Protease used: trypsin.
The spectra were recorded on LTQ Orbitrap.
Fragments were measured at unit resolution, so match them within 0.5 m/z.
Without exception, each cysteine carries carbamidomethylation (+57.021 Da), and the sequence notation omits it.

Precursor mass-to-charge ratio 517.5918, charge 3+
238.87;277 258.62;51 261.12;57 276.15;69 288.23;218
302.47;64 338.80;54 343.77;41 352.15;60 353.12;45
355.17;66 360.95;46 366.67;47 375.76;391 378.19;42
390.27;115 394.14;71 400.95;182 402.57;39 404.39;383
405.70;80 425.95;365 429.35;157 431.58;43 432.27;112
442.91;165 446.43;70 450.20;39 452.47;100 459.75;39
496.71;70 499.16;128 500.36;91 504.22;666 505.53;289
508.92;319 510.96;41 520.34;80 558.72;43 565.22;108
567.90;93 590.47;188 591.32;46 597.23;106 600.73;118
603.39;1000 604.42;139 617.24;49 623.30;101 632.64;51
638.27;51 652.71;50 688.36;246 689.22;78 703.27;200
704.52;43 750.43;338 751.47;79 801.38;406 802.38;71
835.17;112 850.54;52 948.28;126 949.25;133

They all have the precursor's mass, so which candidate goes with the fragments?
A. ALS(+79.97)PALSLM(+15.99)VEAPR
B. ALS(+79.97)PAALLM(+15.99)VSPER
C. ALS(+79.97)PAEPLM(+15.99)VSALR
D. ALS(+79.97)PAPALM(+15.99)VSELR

Option D. Match counts for b and y ions: 4 for A, 6 for B, 5 for C and 14 for D.

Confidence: almost certain
Peak identities: y_2 288.23, b_3 352.15, y_6^2 375.76, b_9-98^2 425.95, y_7^2 432.27, y_4 504.22, b_5 520.34, b_11^2 567.90, y_11^2 600.73, y_5 603.39, y_5+i 604.42, b_6 617.24, b_12-18^2 623.30, b_7 688.36, b_7+i 689.22, y_6 750.43, y_6+i 751.47, b_8 801.38, b_8+i 802.38, b_9-98 850.54